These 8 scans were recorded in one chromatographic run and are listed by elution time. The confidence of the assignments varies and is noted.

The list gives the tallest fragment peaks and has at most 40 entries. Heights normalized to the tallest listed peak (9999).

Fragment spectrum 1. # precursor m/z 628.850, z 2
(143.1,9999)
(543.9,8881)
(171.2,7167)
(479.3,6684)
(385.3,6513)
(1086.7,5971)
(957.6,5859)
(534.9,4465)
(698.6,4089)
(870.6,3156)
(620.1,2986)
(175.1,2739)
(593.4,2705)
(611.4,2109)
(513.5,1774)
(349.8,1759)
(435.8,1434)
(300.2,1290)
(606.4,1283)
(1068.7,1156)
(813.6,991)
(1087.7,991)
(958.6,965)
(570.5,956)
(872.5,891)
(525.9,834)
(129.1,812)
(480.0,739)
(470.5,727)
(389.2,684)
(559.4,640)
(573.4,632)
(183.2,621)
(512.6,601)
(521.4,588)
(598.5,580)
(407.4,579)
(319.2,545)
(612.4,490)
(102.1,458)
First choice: AVESGDK[Carbamidomethyl]KPLR (0.60); alternatively AVESGDKK[Carbamidomethyl]PLR (0.15)
These differ only in where the modification sits.
Identified fragments under the best match: y1 (175.1), y3 (385.3), y4 (513.5), y5 (698.6), y5^2 (349.8), y6 (813.6), y6^2 (407.4), y7 (870.6), y7^2 (435.8), y8 (957.6), y8^2 (479.3), y9 (1086.7), y9^2 (543.9), y10^2 (593.4), b2 (171.2), b3 (300.2), b6 (559.4), b8 (872.5), y8-H2O^2 (470.5), y9-H2O (1068.7), y9-H2O^2 (534.9), a2 (143.1), parent-H2O^2 (620.1), y8 iso1 (958.6), y9 iso1 (1087.7)

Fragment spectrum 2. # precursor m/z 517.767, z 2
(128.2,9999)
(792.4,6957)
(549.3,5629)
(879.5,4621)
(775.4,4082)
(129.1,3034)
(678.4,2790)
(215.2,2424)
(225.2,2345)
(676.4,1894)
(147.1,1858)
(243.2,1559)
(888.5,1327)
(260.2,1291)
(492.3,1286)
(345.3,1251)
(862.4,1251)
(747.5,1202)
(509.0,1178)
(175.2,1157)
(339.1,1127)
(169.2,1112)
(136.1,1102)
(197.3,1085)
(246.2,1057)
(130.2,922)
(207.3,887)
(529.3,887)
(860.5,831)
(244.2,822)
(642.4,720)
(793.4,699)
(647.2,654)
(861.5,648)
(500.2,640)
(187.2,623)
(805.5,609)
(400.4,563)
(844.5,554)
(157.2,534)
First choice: [Acetyl]-LSNEGFVAR (0.80)
Identified fragments: y1 (175.2), y2 (246.2), y3 (345.3), y4 (492.3), y5 (549.3), y6 (678.4), y7 (792.4), y8 (879.5), b2 (243.2), b8 (860.5), y1-H2O (157.2), y7-NH3 (775.4), y8-NH3 (862.4), b2-H2O (225.2), b3-H2O (339.1), a1 (128.2), a2 (215.2), parent-H2O^2 (509.0), y7 iso1 (793.4)

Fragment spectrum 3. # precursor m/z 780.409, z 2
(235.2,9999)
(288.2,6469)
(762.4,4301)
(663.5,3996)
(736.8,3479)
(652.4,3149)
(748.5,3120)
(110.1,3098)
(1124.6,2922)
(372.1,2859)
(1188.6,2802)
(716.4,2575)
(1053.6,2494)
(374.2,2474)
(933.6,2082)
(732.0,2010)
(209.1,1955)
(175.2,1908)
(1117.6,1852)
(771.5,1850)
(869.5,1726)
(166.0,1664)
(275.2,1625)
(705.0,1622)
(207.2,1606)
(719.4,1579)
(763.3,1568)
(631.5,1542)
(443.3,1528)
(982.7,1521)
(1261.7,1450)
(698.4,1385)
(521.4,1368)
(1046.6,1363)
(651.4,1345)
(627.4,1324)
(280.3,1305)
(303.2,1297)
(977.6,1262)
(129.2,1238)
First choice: PHHAALALM[Oxidation]QADLR (0.99)
Identified fragments: y1 (175.2), y2 (288.2), y8 (933.6), y9 (1046.6), y10 (1117.6), y11 (1188.6), y12^2 (663.5), y13^2 (732.0), b2 (235.2), b3 (372.1), b4 (443.3), b6 (627.4), b7 (698.4), a2 (207.2), parent-H2O^2 (771.5), H immonium (110.1)

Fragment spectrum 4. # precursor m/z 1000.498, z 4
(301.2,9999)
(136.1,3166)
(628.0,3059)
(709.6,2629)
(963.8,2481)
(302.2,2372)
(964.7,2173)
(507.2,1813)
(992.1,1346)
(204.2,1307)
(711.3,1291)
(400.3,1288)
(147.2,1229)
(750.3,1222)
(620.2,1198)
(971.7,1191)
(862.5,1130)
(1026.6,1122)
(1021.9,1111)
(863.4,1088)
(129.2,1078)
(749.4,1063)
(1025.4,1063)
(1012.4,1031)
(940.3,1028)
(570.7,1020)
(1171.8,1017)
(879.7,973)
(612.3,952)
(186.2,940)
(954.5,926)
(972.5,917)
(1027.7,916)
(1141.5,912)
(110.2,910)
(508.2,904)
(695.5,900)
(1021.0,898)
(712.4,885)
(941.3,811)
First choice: AGQW[Dioxidation]HVNDAENYLQNADDPAHIALRPSAISLAQVPGK (0.35)
Identified fragments: y1 (147.2), y2 (204.2), y3 (301.2), y4 (400.3), y17^2 (879.7), y19^2 (963.8), y20^2 (1021.0), b5 (612.3), b6 (711.3), b8 (940.3), b10^2 (570.7), b11^2 (628.0), b12^2 (709.6), y2-H2O (186.2), y7-NH3 (695.5), b2 or y1-H2O (129.2), H immonium (110.2), Y immonium (136.1)

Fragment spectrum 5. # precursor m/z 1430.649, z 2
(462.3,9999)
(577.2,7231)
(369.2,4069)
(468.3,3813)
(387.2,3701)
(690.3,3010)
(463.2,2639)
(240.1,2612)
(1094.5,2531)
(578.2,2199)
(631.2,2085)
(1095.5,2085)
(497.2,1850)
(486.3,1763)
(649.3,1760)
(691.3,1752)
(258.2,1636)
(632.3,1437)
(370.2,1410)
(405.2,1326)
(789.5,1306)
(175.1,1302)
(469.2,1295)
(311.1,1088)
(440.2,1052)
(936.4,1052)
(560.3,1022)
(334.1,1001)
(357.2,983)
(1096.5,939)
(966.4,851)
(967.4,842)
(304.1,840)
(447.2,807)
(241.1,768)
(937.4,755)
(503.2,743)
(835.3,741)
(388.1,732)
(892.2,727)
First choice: EQEVYMGEIPLM[Oxidation]TDNGTFVIN[Deamidated]GTER (0.75); alternatively EQEVYM[Oxidation]GEIPLMTDNGTFVIN[Deamidated]GTER (0.20)
These differ only in where the modification sits.
Identified fragments under the best match: y1 (175.1), y2 (304.1), y3 (405.2), y4 (462.3), y5 (577.2), y6 (690.3), y7 (789.5), y8 (936.4), y10 (1094.5), b2 (258.2), b3 (387.2), b4 (486.3), b5 (649.3), b8 (966.4), y5-NH3 (560.3), b2-H2O (240.1), b3-H2O (369.2), b4-H2O (468.3), b5-H2O (631.2), y4 iso1 (463.2), y5 iso1 (578.2), y6 iso1 (691.3), y8 iso1 (937.4), y10 iso1 (1095.5)

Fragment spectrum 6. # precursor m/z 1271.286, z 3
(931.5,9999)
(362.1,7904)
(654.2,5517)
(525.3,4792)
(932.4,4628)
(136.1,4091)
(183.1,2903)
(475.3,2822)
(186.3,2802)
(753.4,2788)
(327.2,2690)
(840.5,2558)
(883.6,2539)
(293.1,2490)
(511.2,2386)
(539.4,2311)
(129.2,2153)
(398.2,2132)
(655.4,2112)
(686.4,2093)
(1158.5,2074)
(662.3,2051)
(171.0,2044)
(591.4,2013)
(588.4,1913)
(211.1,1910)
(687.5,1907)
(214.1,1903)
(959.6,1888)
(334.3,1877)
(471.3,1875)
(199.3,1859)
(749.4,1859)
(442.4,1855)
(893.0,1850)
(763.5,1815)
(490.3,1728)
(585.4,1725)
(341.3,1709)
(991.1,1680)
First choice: unidentified

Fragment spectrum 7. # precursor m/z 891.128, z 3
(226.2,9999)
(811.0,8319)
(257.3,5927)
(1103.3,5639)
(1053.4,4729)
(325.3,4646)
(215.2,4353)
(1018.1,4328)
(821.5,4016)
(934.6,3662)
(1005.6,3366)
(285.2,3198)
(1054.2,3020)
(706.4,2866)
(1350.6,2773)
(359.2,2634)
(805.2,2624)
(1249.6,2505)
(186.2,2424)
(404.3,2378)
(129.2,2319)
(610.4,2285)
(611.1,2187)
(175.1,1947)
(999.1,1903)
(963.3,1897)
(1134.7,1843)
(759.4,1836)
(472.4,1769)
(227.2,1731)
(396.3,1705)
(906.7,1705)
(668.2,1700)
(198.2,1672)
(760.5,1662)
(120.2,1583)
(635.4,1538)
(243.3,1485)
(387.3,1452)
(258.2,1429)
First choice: unassigned

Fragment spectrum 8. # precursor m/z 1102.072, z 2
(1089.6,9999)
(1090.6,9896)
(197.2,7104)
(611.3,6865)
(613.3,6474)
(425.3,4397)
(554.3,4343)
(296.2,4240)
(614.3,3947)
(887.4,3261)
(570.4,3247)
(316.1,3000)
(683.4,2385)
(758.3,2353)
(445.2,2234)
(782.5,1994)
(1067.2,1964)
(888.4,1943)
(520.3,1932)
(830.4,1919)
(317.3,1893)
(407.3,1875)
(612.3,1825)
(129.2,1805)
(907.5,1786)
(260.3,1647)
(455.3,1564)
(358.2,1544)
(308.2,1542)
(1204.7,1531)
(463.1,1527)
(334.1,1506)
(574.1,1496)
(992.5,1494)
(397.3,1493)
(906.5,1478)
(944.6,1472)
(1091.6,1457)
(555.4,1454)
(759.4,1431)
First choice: [Delta:H(2)C(2)]-LGVEEGM[Oxidation]ELNPPIFDLFLK (0.90)
Identified fragments: y2 (260.3), y4 (520.3), y6 (782.5), y8 (992.5), y9 (1089.6), b2 (197.2), b3 (296.2), b4 (425.3), b5 (554.3), b6 (611.3), b7 (758.3), b8 (887.4), a4 (397.3), y3 or b4-H2O (407.3), b5 iso1 (555.4), b6 iso1 (612.3), b7 iso1 (759.4), b8 iso1 (888.4)

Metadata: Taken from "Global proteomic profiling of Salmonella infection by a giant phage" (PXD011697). Enzymatic digestion was performed using trypsin. Instrument used: Orbitrap Fusion Lumos. Fragment m/z values are accurate only to about 0.5.